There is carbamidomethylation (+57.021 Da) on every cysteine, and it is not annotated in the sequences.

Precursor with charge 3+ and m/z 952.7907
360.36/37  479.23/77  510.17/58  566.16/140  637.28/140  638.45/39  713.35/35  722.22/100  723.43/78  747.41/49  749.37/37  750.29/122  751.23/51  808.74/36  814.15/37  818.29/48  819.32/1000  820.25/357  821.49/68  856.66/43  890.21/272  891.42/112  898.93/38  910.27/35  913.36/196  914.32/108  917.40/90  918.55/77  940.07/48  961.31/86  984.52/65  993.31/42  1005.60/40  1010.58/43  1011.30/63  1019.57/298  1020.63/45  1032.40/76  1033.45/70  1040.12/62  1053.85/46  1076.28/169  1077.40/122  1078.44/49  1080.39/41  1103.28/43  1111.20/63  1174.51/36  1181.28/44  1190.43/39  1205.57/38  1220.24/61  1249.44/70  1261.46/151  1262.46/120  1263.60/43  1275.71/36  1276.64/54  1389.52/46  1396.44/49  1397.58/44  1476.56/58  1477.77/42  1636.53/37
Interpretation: DSGKPVYAVGENYSQGQYYLASFANK
Confidence in the match: near certain, 99%
Formula: C129H186N32O42 | Mass error: +3.5 ppm | Intensity explained: 31% | Cleavages seen: 11 of 25 | Protein: Protease 4 (sppA, P08395) | Residues: 143-168 | Organism: Escherichia coli | Measured neutral mass: 2855.350 Da | Order taken from the database: D1-A8, G10-Y13, G16-Q17, F23-K26
Annotated peaks:
360.36/37[none]  479.23/77[y4+]  510.17/58[none]  566.16/140[y5+]  637.28/140[y6+]  638.45/39[y6+ isotope]  713.35/35[none]  722.22/100[none]  723.43/78[none]  747.41/49[none]  749.37/37[none]  750.29/122[y7+]  751.23/51[y7+ isotope]  808.74/36[none]  814.15/37[none]  818.29/48[b8+]  819.32/1000[none]  820.25/357[none]  821.49/68[none]  856.66/43[none]  890.21/272[none]  891.42/112[none]  898.93/38[none]  910.27/35[none]  913.36/196[y8+]  914.32/108[y8+ isotope]  917.40/90[b9+]  918.55/77[none]  940.07/48[none]  961.31/86[y17-H2O++]  984.52/65[none]  993.31/42[none]  1005.60/40[none]  1010.58/43[none]  1011.30/63[none]  1019.57/298[none]  1020.63/45[none]  1032.40/76[none]  1033.45/70[none]  1040.12/62[none]  1053.85/46[b19++]  1076.28/169[y9+]  1077.40/122[y9+ isotope]  1078.44/49[none]  1080.39/41[none]  1103.28/43[none]  1111.20/63[none]  1174.51/36[none]  1181.28/44[none]  1190.43/39[none]  1205.57/38[none]  1220.24/61[none]  1249.44/70[none]  1261.46/151[y11+]  1262.46/120[y11+ isotope]  1263.60/43[none]  1275.71/36[none]  1276.64/54[none]  1389.52/46[y12+]  1396.44/49[none]  1397.58/44[none]  1476.56/58[y13+]  1477.77/42[none]  1636.53/37[none]

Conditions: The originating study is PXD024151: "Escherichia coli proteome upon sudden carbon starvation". The sample was sourced from Escherichia coli. Cells lysed in urea/SDS with bead beating, reduced, alkylated, S-trap trypsin digestion, C18 desalting; nano reversed-phase C18 LC, 150 min gradient, LTQ Orbitrap Elite data-dependent top-20 CID. Recorded for this sample: material: cells. Digestion was done with trypsin. Acquisition details: instrument LTQ Orbitrap Elite, fragmentation CID. Fragment masses are of low resolution, good to about 0.5 m/z.